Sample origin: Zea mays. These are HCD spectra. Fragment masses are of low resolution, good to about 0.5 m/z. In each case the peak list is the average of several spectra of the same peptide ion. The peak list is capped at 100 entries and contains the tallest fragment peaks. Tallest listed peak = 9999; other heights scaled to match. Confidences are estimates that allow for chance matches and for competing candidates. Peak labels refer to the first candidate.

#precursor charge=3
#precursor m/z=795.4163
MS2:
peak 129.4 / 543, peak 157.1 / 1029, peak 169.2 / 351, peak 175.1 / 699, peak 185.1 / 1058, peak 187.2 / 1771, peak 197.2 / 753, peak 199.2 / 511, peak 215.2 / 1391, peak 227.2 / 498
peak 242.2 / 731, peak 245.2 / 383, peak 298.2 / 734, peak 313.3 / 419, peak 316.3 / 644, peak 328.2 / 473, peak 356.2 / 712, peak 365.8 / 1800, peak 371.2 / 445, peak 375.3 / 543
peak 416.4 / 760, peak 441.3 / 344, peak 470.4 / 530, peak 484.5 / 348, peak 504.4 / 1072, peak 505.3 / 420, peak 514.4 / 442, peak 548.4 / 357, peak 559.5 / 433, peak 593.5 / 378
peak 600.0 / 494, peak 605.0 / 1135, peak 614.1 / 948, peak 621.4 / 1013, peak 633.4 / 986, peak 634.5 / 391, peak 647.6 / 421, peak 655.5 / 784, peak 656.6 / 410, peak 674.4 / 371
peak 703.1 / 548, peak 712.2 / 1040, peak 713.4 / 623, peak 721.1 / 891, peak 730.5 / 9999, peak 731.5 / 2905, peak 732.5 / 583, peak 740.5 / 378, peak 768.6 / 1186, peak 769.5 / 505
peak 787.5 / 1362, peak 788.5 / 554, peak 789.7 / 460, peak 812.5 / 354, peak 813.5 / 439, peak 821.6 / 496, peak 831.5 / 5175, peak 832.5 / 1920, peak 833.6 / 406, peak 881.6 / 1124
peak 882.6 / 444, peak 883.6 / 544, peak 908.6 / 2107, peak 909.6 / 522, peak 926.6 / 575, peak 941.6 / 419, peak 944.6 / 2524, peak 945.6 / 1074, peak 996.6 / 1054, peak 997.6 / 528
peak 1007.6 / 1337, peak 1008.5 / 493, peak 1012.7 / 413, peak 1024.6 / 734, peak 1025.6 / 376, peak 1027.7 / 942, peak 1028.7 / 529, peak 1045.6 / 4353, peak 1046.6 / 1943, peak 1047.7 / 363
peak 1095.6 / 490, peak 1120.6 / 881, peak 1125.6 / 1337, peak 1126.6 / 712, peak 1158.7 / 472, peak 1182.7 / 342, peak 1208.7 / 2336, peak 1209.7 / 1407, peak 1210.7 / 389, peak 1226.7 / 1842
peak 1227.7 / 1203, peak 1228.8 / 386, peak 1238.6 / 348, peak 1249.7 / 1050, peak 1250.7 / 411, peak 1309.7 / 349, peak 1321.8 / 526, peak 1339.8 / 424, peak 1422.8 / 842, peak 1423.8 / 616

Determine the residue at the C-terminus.
R, arginine.

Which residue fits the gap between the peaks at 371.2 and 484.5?
The gap amounts to 113.3; the matching residue is leucine or isoleucine (L/I) at residue mass 113.1.

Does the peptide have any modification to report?
No.

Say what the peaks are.
175.1 (y1); 375.3 (y3); 504.4 (y4); 633.4 (y5); 730.5 (y6); 365.8 (y6++); 831.5 (y7); 944.6 (y8); 1045.6 (y9); 1158.7 (y10); 1007.6 (y17++); 185.1 (b2); 242.2 (b3); 371.2 (b4); 484.5 (b5); 621.4 (b6); 881.6 (b8); 441.3 (b8++); 996.6 (b9); 1125.6 (b10); 1226.7 (b11); 614.1 (b11++); 1339.8 (b12); 721.1 (b13++); 245.2 (y2-NH3); 813.5 (y7-H2O); 926.6 (y8-H2O); 1027.7 (y9-H2O); 1208.7 (b11-H2O); 605.0 (b11-H2O++); 1321.8 (b12-H2O); 1422.8 (b13-H2O); 712.2 (b13-H2O++); 593.5 (a6); 740.5 (a7); 157.1 (a2 or y1-H2O); 768.6 (b7 or b14-H2O++); 505.3 (y4 13C); 634.5 (y5 13C); 731.5 (y6 13C); 832.5 (y7 13C); 945.6 (y8 13C); 997.6 (b9 13C); 1046.6 (y9 13C); 1126.6 (b10 13C); 1209.7 (b11-H2O 13C); 1227.7 (b11 13C); 1423.8 (b13-H2O 13C)

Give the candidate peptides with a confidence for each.
LAGELHFLDETITLTPEELSR, probability 0.99

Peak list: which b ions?
b2, b3, b4, b5, b6, b8, b9, b10, b11, b12 and b13.

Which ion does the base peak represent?
The ion at m/z 730.5 is y6, corresponding to the last 6 residues (PEELSR), charge 1+.